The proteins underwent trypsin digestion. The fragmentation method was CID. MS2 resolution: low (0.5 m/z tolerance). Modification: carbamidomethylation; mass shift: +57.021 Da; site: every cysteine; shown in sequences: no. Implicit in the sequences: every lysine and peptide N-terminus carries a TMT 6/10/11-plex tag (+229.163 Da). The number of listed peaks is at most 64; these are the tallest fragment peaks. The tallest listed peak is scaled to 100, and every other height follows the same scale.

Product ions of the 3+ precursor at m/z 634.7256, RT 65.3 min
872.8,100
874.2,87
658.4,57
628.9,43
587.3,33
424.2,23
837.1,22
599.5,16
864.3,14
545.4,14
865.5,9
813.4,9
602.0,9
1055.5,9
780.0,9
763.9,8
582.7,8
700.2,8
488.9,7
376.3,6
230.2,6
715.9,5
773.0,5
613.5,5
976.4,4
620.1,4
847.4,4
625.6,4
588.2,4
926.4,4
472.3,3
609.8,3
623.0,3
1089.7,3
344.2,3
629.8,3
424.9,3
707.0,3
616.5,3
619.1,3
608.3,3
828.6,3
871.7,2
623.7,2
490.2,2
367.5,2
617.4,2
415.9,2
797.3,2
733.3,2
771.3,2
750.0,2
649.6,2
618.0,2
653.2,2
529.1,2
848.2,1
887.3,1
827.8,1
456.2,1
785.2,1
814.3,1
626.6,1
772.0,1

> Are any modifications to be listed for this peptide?
No, there is none to report.

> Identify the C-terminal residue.
K, that is, lysine.

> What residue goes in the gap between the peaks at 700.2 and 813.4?
gap=113.2; residue=leucine or isoleucine (L/I); residue mass=113.1

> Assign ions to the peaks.
344.2 → b1+
376.3 → y1+
424.2 → y3++
472.3 → b2+
488.9 → y4++
545.4 → y5++
587.3 → b3+
588.2 → b3+ iso1
602.0 → y6++
628.9 → precursor-H2O+++
658.4 → y7++
700.2 → b4+
707.0 → y8-H2O++
715.9 → y8++
763.9 → b9++
780.0 → y9++
813.4 → b5+
814.3 → b5+ iso1
847.4 → y3+
848.2 → y3+ iso1
926.4 → b6+
976.4 → y4+
1055.5 → b7+
1089.7 → y5+

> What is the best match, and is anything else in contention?
1) NQDLILENKK - 0.99

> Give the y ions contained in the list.
y1, y3, y4, y5, y6, y7, y8 and y9.